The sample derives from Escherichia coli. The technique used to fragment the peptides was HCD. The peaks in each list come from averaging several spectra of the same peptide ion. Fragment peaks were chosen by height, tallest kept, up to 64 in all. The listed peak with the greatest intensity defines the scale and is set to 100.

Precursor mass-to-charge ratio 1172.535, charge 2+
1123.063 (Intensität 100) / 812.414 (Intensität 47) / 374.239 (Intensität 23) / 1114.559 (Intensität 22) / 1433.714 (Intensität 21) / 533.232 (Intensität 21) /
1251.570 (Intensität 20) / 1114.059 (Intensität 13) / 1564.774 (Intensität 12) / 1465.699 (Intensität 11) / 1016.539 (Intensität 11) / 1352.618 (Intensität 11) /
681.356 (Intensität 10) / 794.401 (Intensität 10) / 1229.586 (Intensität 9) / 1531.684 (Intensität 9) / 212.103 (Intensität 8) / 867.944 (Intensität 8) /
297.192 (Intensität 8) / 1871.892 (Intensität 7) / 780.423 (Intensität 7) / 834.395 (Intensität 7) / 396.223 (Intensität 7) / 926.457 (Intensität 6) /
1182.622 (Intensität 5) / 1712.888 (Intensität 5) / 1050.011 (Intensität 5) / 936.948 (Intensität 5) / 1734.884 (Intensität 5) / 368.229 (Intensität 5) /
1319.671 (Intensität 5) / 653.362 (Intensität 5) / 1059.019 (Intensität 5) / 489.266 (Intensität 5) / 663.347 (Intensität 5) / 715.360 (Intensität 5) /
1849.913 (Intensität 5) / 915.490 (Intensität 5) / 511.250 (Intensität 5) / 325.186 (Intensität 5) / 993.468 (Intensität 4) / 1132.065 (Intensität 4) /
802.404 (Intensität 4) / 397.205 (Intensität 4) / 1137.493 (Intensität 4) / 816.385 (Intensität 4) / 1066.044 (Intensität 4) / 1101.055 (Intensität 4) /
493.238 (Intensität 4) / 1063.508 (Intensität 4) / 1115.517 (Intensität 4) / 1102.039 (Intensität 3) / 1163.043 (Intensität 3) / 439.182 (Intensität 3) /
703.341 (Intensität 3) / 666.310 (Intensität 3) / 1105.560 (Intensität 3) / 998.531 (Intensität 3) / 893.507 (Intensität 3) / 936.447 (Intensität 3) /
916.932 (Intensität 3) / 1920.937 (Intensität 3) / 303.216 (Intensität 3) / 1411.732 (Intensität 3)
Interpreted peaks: {"374.239": "y4", "489.266": "y5 +D", "715.360": "y7 +PE", "812.414": "y8 +P", "926.457": "y9 +N", "1063.508": "y10 +H", "511.250": "b6", "1114.559": "b11", "794.401": "y8-H2O", "1229.586": "y12-H3PO4", "493.238": "b6-H2O", "397.205": "int PLAD", "439.182": "int PPED"}
Peptide: GPLADGIVIT[Phospho]PS[Phospho]HNPPEDGGIK, 0.90
PTMs: phosphorylation on T10 and phosphorylation on S12; Formula: C96H156N26O38P2; Theoretical neutral mass: 2343.0549 Da; Share of listed intensity explained: 26%; Cleavages seen: 8 of 21; From protein: Phosphoglucomutase (pgm, P36938)